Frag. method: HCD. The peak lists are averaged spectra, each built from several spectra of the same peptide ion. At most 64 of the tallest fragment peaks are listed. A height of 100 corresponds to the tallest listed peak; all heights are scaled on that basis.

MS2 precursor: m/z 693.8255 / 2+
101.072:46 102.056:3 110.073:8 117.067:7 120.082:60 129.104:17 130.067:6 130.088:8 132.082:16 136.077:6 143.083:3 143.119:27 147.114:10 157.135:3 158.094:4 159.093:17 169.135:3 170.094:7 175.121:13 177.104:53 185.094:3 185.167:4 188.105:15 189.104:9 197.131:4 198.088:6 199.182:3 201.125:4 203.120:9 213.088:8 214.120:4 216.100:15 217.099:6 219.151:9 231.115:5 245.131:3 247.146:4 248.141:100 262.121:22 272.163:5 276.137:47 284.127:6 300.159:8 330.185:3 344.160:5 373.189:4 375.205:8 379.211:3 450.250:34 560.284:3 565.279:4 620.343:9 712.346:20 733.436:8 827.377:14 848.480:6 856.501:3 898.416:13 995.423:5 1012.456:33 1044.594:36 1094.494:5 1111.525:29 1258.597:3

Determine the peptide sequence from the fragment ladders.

For precursor m/z 693.8255 and charge 2+: neutral mass 1385.636 Da.

y ladder (C-terminus first), start = water + proton (19.018):
y1 175.121: +156.103 = R
y ion 450.250: +275.129 = perhaps F + Q, or K + M(+15.99) (order unknown)
y ion 565.279: +115.029 = D
y ion 712.346: +147.067 = F
y ion 827.377: +115.031 = D
y ion 898.416: +71.039 = A
y ion 1012.456: +114.040 = N
y ion 1111.525: +99.069 = V
y ion 1258.597: +147.072 = F
MH+ minus the last y ion: 128.05 = perhaps Q, or A + G (order unknown)

The b series goes from the N-terminus, and its starting value is a proton (1.007):
b2 276.137: +275.130 = perhaps F + Q, or K + M(+15.99) (order unknown)
b3 375.205: +99.068 = V
b5 560.284: +185.079 = perhaps A + N, or G + Q (order unknown)

What the steps support is <gap 128.05>FVNADFD<gap 275.129>R; they leave the rest open.

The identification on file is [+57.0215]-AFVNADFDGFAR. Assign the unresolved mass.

[+57.0215]-A accounts for the 128.05 gap (calc. 128.059).
GFA accounts for the 275.129 gap (calc. 275.127).
Calculated mass 1385.636 Da; observed 1385.636 Da.

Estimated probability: 0.99
Assignments:
mz,ion
101.07,a1
120.08,imm F
158.09,y1-17
175.12,y1
214.12,VN internal
219.15,FV-28 internal
247.15,FV internal
248.14,a2
276.14,b2
375.21,b3
450.25,y4
560.28,b5
565.28,y5
712.35,y6
827.38,y7
898.42,y8
995.42,y9-17
1012.46,y9
1094.49,y10-17
1111.53,y10
1258.60,y11